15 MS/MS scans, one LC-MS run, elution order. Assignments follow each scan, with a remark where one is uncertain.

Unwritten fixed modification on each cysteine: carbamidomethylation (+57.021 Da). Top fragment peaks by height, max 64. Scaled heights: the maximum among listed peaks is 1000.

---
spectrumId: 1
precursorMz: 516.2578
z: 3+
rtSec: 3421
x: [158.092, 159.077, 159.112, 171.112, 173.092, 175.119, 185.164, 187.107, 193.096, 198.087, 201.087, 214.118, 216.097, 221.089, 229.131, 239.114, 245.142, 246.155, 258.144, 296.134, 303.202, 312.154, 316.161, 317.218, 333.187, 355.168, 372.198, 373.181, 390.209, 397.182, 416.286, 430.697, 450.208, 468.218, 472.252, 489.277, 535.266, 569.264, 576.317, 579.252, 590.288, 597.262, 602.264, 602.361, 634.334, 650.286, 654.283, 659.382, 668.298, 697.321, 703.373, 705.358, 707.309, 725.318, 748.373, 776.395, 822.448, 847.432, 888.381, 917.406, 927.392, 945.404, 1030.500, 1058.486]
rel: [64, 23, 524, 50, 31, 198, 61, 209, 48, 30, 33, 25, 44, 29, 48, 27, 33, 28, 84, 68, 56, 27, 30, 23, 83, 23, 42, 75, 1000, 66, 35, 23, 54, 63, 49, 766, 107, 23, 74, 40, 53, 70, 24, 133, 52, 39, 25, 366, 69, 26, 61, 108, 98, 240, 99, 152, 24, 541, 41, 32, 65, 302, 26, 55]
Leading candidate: TGHTAEAGYGLVGSAR
Reliability: almost certain
Monoisotopic mass: 1545.7536 Da; Mass error: -1.3 ppm; Backbone bonds with an ion: 14 of 15; Organism: Ruegeria pomeroyi
Assignments: 158.092 -> y1-NH3, 159.077 -> b2, 171.112 -> internal GL, 173.092 -> internal TA, 175.119 -> y1, 198.087 -> internal GSA-H2O, 201.087 -> internal AE, 216.097 -> internal GSA, 229.131 -> y2-NH3, 239.114 -> internal HT, 245.142 -> y5++, 246.155 -> y2, 296.134 -> b3, 316.161 -> y3-NH3, 333.187 -> y3, 372.198 -> y4-H2O, 373.181 -> y4-NH3, 390.209 -> y4, 397.182 -> b4, 450.208 -> b5-H2O, 468.218 -> b5, 472.252 -> y5-NH3, 489.277 -> y5, 569.264 -> a6, 579.252 -> b6-H2O, 597.262 -> b6, 602.361 -> y6, 650.286 -> b7-H2O, 659.382 -> y7, 668.298 -> b7, 697.321 -> a8, 707.309 -> b8-H2O, 725.318 -> b8, 822.448 -> y8, 888.381 -> b9, 917.406 -> a10, 927.392 -> b10-H2O, 945.404 -> b10, 1058.486 -> b11

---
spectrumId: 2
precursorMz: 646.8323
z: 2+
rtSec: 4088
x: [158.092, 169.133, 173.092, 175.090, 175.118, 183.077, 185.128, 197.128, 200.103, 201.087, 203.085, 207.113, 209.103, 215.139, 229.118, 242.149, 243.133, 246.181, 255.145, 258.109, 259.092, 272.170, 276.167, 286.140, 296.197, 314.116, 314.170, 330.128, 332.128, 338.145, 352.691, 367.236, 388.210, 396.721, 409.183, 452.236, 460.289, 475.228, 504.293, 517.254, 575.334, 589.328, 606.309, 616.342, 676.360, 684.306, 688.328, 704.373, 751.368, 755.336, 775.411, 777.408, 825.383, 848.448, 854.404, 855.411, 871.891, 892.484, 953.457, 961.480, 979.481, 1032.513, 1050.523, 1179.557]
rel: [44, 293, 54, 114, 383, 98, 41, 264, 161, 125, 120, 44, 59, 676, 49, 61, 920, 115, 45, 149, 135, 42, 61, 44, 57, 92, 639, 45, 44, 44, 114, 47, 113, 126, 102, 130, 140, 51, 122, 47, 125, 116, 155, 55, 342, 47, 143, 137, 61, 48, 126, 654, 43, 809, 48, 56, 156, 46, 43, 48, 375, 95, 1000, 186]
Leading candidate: IEAMATSEALTR
Reliability: highly likely
Monoisotopic mass: 1291.6442 Da; Mass error: +4.5 ppm; Backbone bonds with an ion: 10 of 11; Organism: Ruegeria pomeroyi
Assignments: 158.092 -> y1-NH3, 173.092 -> internal AT, 175.090 -> internal AM-CO, 175.118 -> y1, 183.077 -> internal EA-H2O, 185.128 -> internal AL, 201.087 -> internal EA, 203.085 -> internal AM, 215.139 -> a2, 243.133 -> b2, 276.167 -> y2, 314.116 -> internal EAM-H2O, 314.170 -> b3, 332.128 -> internal EAM, 460.289 -> y4, 517.254 -> y10-NH3++, 589.328 -> y5, 676.360 -> y6, 777.408 -> y7, 848.448 -> y8, 961.480 -> y9-H2O, 979.481 -> y9, 1032.513 -> y10-H2O, 1050.523 -> y10, 1179.557 -> y11

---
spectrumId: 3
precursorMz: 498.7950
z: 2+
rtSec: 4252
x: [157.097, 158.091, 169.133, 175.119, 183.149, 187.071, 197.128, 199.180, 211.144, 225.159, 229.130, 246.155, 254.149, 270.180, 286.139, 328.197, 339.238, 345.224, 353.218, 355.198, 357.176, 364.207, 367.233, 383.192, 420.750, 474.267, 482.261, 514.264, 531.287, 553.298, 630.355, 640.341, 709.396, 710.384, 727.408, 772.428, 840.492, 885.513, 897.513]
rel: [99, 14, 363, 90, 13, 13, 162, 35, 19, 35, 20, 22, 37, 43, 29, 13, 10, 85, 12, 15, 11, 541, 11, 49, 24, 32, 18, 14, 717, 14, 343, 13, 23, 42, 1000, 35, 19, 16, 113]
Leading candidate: VGLPVGEVAR
Reliability: almost certain
Monoisotopic mass: 995.5764 Da; Mass error: -0.9 ppm; Backbone bonds with an ion: 9 of 9; Organism: Ruegeria pomeroyi
Assignments: 157.097 -> b2, 158.091 -> y1-NH3, 169.133 -> internal PV-CO, 175.119 -> y1, 183.149 -> internal LP-CO, 187.071 -> internal GE, 197.128 -> internal PV, 211.144 -> internal LP, 229.130 -> y2-NH3, 246.155 -> y2, 254.149 -> internal PVG, 270.180 -> b3, 286.139 -> internal VGE, 328.197 -> y3-NH3, 339.238 -> a4, 345.224 -> y3, 355.198 -> y7-H2O++, 357.176 -> internal GEVA, 364.207 -> y7++, 367.233 -> b4, 383.192 -> internal PVGE, 420.750 -> y8++, 474.267 -> y4, 482.261 -> internal PVGEV, 514.264 -> y5-NH3, 531.287 -> y5, 553.298 -> internal PVGEVA, 630.355 -> y6, 709.396 -> y7-H2O, 710.384 -> y7-NH3, 727.408 -> y7, 840.492 -> y8, 897.513 -> y9

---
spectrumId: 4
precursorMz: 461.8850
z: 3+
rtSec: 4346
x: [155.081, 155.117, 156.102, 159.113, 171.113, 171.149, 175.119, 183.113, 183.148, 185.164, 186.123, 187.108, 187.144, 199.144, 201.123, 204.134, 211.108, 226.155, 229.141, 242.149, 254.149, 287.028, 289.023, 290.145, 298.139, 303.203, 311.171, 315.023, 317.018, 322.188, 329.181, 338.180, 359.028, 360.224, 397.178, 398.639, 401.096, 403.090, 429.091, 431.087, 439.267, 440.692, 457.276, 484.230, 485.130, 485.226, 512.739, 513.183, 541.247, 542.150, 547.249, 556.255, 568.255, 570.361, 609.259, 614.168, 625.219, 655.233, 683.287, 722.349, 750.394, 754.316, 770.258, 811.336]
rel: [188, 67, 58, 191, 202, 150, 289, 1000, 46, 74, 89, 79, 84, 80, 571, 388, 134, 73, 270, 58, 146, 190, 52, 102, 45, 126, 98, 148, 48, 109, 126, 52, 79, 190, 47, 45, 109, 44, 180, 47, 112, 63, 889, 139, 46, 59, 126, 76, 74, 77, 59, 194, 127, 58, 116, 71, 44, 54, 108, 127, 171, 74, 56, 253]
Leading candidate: unidentified

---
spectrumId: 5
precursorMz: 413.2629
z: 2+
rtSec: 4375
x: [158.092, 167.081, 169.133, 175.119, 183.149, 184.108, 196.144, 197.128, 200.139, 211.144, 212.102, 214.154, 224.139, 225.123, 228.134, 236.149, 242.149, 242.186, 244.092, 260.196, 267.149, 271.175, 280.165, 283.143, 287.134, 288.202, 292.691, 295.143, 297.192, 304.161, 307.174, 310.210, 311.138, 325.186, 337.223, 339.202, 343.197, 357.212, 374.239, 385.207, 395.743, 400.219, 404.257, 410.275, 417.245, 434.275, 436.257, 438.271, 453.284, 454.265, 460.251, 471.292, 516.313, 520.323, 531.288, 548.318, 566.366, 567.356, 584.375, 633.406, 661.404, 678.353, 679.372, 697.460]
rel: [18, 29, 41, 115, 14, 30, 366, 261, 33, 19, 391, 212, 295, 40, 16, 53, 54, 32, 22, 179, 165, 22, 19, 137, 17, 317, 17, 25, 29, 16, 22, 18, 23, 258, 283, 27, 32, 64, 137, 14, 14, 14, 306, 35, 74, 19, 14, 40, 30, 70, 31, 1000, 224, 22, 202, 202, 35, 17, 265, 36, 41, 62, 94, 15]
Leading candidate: QIIPNLK
Reliability: almost certain
Monoisotopic mass: 824.5120 Da; Mass error: -0.9 ppm; Backbone bonds with an ion: 5 of 6; Organism: Ruegeria pomeroyi
Assignments: 183.149 -> internal IP-CO, 184.108 -> internal PN-CO, 200.139 -> internal NL-CO, 211.144 -> internal IP, 212.102 -> internal PN, 214.154 -> a2, 224.139 -> b2-H2O, 225.123 -> b2-NH3, 228.134 -> internal NL, 236.149 -> y4++, 242.149 -> b2, 242.186 -> y2-H2O, 260.196 -> y2, 292.691 -> y5++, 325.186 -> internal IPN, 337.223 -> b3-H2O, 357.212 -> y3-NH3, 374.239 -> y3, 404.257 -> p-H2O++, 434.275 -> b4-H2O, 438.271 -> internal IIPN, 453.284 -> y4-H2O, 454.265 -> y4-NH3, 471.292 -> y4, 548.318 -> b5-H2O, 584.375 -> y5, 661.404 -> b6-H2O, 697.460 -> y6

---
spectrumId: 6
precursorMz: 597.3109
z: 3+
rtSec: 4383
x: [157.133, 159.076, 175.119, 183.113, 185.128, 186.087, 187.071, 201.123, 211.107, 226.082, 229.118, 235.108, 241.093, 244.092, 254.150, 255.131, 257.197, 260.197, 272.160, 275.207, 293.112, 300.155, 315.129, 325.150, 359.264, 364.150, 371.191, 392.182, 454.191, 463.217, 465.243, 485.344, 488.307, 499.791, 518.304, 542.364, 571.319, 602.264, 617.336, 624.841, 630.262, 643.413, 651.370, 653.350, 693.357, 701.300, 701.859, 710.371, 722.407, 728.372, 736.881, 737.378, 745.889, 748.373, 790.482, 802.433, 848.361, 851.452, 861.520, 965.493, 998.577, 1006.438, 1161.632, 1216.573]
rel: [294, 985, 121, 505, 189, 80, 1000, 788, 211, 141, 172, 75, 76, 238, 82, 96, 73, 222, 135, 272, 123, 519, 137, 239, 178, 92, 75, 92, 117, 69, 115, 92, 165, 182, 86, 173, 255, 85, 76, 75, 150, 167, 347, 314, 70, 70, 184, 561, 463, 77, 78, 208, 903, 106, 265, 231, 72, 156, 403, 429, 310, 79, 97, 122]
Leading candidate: DALANGSYHAFTGPLKK
Reliability: almost certain
Monoisotopic mass: 1788.9159 Da; Mass error: -2.8 ppm; Backbone bonds with an ion: 13 of 16; Organism: Ruegeria pomeroyi
Assignments: 157.133 -> internal AL-CO, 159.076 -> a2, 185.128 -> internal AL, 186.087 -> internal AN, 187.071 -> b2, 257.197 -> y2-H2O, 272.160 -> a3, 275.207 -> y2, 300.155 -> b3, 371.191 -> b4, 485.344 -> y4, 499.791 -> y9++, 542.364 -> y5, 624.841 -> y11++, 643.413 -> y6, 653.350 -> y12++, 701.859 -> y13-NH3++, 710.371 -> y13++, 736.881 -> y14-H2O++, 737.378 -> y14-NH3++, 745.889 -> y14++, 790.482 -> y7, 802.433 -> y15++, 861.520 -> y8, 998.577 -> y9, 1161.632 -> y10

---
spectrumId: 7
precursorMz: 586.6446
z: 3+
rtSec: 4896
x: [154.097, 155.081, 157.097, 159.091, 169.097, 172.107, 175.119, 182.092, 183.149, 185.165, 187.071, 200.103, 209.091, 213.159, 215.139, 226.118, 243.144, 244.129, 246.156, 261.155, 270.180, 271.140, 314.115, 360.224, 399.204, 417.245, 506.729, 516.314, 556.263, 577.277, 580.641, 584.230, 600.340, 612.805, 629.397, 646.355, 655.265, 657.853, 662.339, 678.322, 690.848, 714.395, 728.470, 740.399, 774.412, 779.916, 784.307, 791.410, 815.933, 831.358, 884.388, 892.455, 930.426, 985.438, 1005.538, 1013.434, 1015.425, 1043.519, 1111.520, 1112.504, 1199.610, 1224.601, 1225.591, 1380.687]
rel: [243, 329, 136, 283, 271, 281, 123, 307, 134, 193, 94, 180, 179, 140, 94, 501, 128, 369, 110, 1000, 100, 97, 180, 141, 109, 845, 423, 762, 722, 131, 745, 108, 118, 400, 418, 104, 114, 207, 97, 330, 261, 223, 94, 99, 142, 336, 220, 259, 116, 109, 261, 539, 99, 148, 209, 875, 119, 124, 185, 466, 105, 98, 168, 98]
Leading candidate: QAMIDRGEEVIVGVNK
Reliability: almost certain
Monoisotopic mass: 1756.9142 Da; Mass error: -1.2 ppm; Backbone bonds with an ion: 10 of 15; Organism: Ruegeria pomeroyi
Assignments: 157.097 -> internal VG, 172.107 -> a2, 182.092 -> b2-H2O, 185.165 -> internal VI-CO, 187.071 -> internal GE, 200.103 -> b2, 213.159 -> internal VI, 243.144 -> y2-H2O, 244.129 -> y2-NH3, 261.155 -> y2, 270.180 -> internal IVG, 271.140 -> internal GVN, 314.115 -> b3-NH3, 360.224 -> y3, 417.245 -> y4, 506.729 -> b9-H2O++, 516.314 -> y5, 556.263 -> b10-H2O++, 580.641 -> p-H2O+++, 600.340 -> y11++, 612.805 -> b11-H2O++, 629.397 -> y6, 657.853 -> y12++, 662.339 -> b12-H2O++, 690.848 -> b13-H2O++, 714.395 -> y13++, 728.470 -> y7, 779.916 -> y14++, 884.388 -> b8-NH3, 1013.434 -> b9-NH3, 1111.520 -> b10-H2O, 1112.504 -> b10-NH3, 1224.601 -> b11-H2O, 1225.591 -> b11-NH3, 1380.687 -> b13-H2O

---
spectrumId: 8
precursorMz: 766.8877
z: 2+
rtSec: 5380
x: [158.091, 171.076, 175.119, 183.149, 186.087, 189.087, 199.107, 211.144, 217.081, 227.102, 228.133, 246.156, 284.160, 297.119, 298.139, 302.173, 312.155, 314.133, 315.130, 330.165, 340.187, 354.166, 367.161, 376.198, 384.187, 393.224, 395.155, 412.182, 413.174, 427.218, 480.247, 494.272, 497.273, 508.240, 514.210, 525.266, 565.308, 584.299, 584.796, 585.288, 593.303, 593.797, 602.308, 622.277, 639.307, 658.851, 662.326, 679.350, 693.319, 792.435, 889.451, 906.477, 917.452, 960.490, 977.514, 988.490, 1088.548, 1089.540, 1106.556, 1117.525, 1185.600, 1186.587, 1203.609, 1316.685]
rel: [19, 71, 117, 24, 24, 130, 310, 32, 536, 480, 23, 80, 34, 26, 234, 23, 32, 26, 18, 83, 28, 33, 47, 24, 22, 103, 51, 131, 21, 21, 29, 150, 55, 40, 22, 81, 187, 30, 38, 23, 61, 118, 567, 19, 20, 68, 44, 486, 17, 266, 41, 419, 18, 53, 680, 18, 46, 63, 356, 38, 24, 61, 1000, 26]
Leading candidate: TDLPEANLNATFAR
Reliability: almost certain
Monoisotopic mass: 1531.7631 Da; Mass error: -1.4 ppm; Backbone bonds with an ion: 12 of 13; Organism: Ruegeria pomeroyi
Assignments: 158.091 -> y1-NH3, 175.119 -> y1, 183.149 -> internal LP-CO, 186.087 -> internal AN, 189.087 -> a2, 199.107 -> internal PE-CO, 211.144 -> internal LP, 217.081 -> b2, 227.102 -> internal PE, 228.133 -> internal NL, 246.156 -> y2, 297.119 -> internal EAN-H2O, 298.139 -> internal PEA, 302.173 -> a3, 312.155 -> b3-H2O, 315.130 -> internal EAN, 330.165 -> b3, 340.187 -> internal LPE, 376.198 -> y3-NH3, 393.224 -> y3, 412.182 -> internal PEAN, 427.218 -> b4, 494.272 -> y4, 525.266 -> internal PEANL, 565.308 -> y5, 593.303 -> y11-H2O++, 593.797 -> y11-NH3++, 602.308 -> y11++, 639.307 -> internal PEANLN, 658.851 -> y12++, 662.326 -> y6-NH3, 679.350 -> y6, 792.435 -> y7, 889.451 -> y8-NH3, 906.477 -> y8, 960.490 -> y9-NH3, 977.514 -> y9, 1088.548 -> y10-H2O, 1089.540 -> y10-NH3, 1106.556 -> y10, 1185.600 -> y11-H2O, 1186.587 -> y11-NH3, 1203.609 -> y11, 1316.685 -> y12

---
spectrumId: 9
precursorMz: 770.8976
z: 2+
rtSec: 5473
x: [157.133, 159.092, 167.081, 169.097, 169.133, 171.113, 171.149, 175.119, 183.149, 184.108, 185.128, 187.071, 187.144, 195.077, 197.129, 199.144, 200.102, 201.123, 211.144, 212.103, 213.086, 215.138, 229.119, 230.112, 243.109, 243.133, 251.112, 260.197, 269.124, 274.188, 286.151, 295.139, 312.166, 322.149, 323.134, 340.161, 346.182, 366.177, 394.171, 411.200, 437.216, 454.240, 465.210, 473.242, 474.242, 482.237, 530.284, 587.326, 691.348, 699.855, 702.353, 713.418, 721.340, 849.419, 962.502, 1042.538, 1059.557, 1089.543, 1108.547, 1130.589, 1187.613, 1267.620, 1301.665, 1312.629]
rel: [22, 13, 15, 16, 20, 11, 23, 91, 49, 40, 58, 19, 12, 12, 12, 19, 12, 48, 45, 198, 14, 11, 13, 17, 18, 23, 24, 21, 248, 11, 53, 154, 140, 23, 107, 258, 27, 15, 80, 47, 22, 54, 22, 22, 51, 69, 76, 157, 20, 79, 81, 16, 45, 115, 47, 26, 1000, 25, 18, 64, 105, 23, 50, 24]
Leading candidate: AAPNGAPLFDLQGNR
Reliability: almost certain
Monoisotopic mass: 1539.7794 Da; Mass error: +0.8 ppm; Backbone bonds with an ion: 12 of 14; Organism: Ruegeria pomeroyi
Assignments: 169.097 -> internal AP, 175.119 -> y1, 183.149 -> internal PL-CO, 184.108 -> internal PN-CO, 201.123 -> internal DL-CO, 211.144 -> internal PL, 212.103 -> internal PN, 229.119 -> internal DL, 243.109 -> internal NGA, 269.124 -> internal PNG, 340.161 -> internal APNG, 346.182 -> y3, 394.171 -> b5-NH3, 411.200 -> b5, 437.216 -> internal PNGAP, 454.240 -> a6, 465.210 -> b6-NH3, 473.242 -> y8-NH3++, 474.242 -> y4, 482.237 -> b6, 530.284 -> y9++, 587.326 -> y5, 691.348 -> y13-NH3++, 699.855 -> y13++, 702.353 -> y6, 849.419 -> y7, 962.502 -> y8, 1042.538 -> y9-NH3, 1059.557 -> y9, 1130.589 -> y10, 1187.613 -> y11, 1301.665 -> y12

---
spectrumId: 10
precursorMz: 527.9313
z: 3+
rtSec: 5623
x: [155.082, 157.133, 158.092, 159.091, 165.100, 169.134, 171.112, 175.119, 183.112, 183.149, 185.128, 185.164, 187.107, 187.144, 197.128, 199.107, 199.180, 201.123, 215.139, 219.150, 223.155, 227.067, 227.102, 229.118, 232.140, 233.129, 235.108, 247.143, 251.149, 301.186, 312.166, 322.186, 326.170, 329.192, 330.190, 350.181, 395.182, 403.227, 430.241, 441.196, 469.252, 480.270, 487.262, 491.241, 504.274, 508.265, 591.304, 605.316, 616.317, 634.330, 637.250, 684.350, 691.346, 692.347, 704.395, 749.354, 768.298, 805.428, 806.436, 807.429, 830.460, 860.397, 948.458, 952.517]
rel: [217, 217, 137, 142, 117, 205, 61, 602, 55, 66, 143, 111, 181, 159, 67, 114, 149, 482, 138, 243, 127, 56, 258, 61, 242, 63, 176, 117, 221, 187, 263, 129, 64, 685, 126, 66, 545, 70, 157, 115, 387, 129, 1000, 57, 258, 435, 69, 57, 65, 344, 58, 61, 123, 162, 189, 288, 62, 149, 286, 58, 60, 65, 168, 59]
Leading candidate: WAHLPVEDFGTPGR
Reliability: almost certain
Monoisotopic mass: 1580.7736 Da; Mass error: -1.0 ppm; Backbone bonds with an ion: 10 of 13; Organism: Ruegeria pomeroyi
Assignments: 155.082 -> internal PG, 158.092 -> y1-NH3, 159.091 -> W immonium, 165.100 -> y3++, 169.134 -> internal PV-CO, 171.112 -> internal TP-CO, 175.119 -> y1, 197.128 -> internal PV, 199.107 -> internal TP, 201.123 -> internal VE-CO, 223.155 -> internal HL-CO, 229.118 -> internal VE, 232.140 -> y2, 251.149 -> internal HL, 312.166 -> y3-NH3, 322.186 -> internal AHL, 326.170 -> internal PVE, 329.192 -> y3, 395.182 -> b3, 430.241 -> y4, 441.196 -> internal PVED, 469.252 -> y5-H2O, 480.270 -> a4, 487.262 -> y5, 508.265 -> b4, 605.316 -> b5, 616.317 -> y6-H2O, 634.330 -> y6, 749.354 -> y7, 860.397 -> y8-H2O, 948.458 -> b8

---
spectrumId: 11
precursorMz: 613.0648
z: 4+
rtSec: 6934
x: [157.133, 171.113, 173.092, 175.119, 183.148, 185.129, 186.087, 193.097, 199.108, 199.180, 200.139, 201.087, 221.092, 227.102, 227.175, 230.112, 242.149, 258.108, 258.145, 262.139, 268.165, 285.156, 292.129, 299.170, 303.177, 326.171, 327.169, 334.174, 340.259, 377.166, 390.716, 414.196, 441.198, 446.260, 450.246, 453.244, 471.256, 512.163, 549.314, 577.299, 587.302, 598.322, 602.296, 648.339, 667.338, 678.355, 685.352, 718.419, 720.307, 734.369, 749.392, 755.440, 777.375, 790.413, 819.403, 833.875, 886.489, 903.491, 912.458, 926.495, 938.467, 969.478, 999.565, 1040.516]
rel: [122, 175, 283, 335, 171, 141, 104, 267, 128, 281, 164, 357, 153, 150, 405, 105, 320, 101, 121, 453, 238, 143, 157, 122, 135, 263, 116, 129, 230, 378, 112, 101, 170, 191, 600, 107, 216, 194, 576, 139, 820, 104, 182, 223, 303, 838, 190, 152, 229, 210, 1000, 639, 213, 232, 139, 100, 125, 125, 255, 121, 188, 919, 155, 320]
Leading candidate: VNPTQAEALTQVAAHVMGNDAAIK
Reliability: about even
Assignments: 819.403 -> y8

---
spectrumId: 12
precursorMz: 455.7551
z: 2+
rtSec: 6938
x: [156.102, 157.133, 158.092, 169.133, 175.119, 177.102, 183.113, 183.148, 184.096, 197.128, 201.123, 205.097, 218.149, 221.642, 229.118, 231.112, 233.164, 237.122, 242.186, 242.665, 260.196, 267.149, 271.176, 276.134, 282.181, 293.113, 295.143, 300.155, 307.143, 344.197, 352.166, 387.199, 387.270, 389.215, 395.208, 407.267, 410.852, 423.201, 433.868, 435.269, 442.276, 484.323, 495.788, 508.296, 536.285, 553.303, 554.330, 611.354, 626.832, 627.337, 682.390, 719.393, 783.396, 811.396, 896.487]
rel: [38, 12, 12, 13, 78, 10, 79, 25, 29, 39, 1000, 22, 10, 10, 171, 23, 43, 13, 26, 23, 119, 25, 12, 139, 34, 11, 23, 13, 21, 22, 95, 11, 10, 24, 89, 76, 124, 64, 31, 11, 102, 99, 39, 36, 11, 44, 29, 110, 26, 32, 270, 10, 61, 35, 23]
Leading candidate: DLAGFFLK
Reliability: almost certain
Monoisotopic mass: 909.4960 Da; Mass error: -0.4 ppm; Backbone bonds with an ion: 5 of 7; Organism: Ruegeria pomeroyi
Assignments: 177.102 -> internal GF-CO, 201.123 -> a2, 205.097 -> internal GF, 229.118 -> b2, 242.186 -> y2-H2O, 260.196 -> y2, 267.149 -> internal FF-CO, 276.134 -> internal AGF, 295.143 -> internal FF, 300.155 -> b3, 352.166 -> internal GFF, 389.215 -> internal LAGF, 407.267 -> y3, 423.201 -> internal AGFF, 554.330 -> y4, 611.354 -> y5, 682.390 -> y6

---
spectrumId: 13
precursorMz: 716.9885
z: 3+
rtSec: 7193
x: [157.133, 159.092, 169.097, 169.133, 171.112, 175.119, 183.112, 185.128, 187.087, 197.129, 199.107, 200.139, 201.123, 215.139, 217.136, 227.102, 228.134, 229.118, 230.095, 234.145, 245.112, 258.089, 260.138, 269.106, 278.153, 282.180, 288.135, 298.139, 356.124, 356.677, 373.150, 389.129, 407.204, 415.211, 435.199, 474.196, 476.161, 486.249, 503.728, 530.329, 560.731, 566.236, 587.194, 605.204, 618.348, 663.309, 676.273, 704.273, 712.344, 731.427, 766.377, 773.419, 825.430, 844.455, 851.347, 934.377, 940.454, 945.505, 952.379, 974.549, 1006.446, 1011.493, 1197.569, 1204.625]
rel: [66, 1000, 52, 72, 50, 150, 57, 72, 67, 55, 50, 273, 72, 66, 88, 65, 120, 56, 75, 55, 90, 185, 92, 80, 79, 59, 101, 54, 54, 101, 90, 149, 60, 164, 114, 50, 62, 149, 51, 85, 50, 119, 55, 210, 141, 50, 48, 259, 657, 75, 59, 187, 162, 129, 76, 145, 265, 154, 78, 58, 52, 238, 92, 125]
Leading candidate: no reliable match

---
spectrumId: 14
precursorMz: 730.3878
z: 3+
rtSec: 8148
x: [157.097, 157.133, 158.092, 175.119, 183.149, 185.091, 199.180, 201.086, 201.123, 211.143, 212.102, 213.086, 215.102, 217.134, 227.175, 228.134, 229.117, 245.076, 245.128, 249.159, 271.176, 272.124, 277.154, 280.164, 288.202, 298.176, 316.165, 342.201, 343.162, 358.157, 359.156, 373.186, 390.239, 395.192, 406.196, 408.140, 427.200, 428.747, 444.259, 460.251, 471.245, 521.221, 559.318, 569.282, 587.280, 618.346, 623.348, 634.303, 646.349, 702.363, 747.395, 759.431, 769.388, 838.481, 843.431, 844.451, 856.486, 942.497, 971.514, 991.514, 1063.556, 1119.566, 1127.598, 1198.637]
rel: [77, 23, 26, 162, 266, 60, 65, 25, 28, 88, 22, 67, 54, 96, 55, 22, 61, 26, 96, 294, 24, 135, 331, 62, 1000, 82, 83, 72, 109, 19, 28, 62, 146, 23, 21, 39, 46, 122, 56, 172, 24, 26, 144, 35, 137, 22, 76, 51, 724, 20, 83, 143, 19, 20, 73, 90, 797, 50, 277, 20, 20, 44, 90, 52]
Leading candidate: YLLLDEPFAGVDPISVGDIR
Reliability: almost certain
Monoisotopic mass: 2188.1416 Da; Mass error: -0.0 ppm; Backbone bonds with an ion: 16 of 19; Organism: Ruegeria pomeroyi
Assignments: 157.097 -> internal GV, 158.092 -> y1-NH3, 175.119 -> y1, 183.149 -> internal PI-CO, 185.091 -> internal DP-CO, 199.180 -> internal LL-CO, 201.123 -> internal IS, 211.143 -> internal PI, 213.086 -> internal DP, 215.102 -> internal VD, 217.134 -> internal PF-CO, 227.175 -> internal LL, 228.134 -> internal AGV, 229.117 -> internal LD, 245.076 -> internal DE, 245.128 -> internal PF, 249.159 -> a2, 271.176 -> y2-NH3, 272.124 -> internal GVD, 277.154 -> b2, 280.164 -> y5++, 288.202 -> y2, 298.176 -> internal PIS, 316.165 -> internal PFA, 342.201 -> internal LLD, 343.162 -> internal AGVD, 358.157 -> internal LDE, 359.156 -> internal SVGD, 373.186 -> internal PFAG, 390.239 -> b3, 428.747 -> y8++, 460.251 -> y4, 471.245 -> internal LLDE, 559.318 -> y5, 587.280 -> internal PFAGVD, 618.346 -> b5, 646.349 -> y6, 747.395 -> b6, 759.431 -> y7, 838.481 -> y8-H2O, 844.451 -> b7, 856.486 -> y8, 971.514 -> y9, 991.514 -> b8, 1119.566 -> b10, 1127.598 -> y11, 1198.637 -> y12

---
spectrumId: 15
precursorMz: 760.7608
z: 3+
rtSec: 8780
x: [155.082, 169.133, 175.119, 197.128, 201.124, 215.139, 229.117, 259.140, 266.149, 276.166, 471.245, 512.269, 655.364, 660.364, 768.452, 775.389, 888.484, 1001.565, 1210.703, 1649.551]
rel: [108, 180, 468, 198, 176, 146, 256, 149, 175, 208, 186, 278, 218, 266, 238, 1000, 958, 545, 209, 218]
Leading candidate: LDLIELAPVSEVILDEAAITR
Reliability: highly likely
Monoisotopic mass: 2279.2624 Da; Mass error: -0.8 ppm; Backbone bonds with an ion: 8 of 20; Organism: Ruegeria pomeroyi
Assignments: 169.133 -> internal PV-CO, 175.119 -> y1, 197.128 -> internal PV, 201.124 -> a2, 215.139 -> internal IT, 229.117 -> b2, 259.140 -> y2-NH3, 276.166 -> y2, 471.245 -> internal DLIE, 512.269 -> internal PVSEV, 660.364 -> y6, 768.452 -> b7, 775.389 -> y7, 888.484 -> y8, 1001.565 -> y9

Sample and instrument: Organisms in this study: Alteromonas macleodii and Ruegeria pomeroyi DSS-3. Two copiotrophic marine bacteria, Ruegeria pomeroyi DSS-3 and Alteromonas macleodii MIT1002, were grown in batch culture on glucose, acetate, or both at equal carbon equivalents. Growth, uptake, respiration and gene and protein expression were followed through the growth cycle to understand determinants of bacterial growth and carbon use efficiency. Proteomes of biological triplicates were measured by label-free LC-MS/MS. Digestion: trypsin. MS/MS acquired on Orbitrap Fusion.